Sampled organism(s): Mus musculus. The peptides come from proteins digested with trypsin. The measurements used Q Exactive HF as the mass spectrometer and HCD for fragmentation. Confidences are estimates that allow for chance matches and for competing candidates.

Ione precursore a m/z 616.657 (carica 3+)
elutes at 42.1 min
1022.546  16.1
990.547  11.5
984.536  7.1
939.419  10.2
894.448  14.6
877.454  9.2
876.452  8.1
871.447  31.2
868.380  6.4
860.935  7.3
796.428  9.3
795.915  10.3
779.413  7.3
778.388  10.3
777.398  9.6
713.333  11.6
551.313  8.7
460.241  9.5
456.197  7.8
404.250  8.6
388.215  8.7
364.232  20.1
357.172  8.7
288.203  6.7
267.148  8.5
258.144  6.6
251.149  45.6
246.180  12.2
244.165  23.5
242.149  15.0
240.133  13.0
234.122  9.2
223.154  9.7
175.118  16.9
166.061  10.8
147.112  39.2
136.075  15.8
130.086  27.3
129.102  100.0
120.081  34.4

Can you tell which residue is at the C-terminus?
K, lysine.

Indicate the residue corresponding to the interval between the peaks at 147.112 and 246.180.
With a residue mass of 99.068, valine (V) matches the gap of 99.068.

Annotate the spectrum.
{"147.112": "y1 +K", "246.180": "y2 +V", "404.250": "y4 +GT", "551.313": "y5 +F", "894.448": "y8 +DEV", "1022.546": "y9 +K", "795.915": "y15^2", "258.144": "b2 +KE", "713.333": "b7", "357.172": "b7^2", "129.102": "y1-H2O", "130.086": "y1-NH3", "240.133": "b2-H2O", "120.081": "immonium F"}

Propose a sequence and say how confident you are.
KEFGGGHIKDEVFGTVK - 0.99

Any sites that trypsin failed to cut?
2 found, after K1 and K9.

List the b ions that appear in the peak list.
b2 and b7.

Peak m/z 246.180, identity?
The ion at m/z 246.180 is y2, corresponding to the last 2 residues (VK), charge 1+.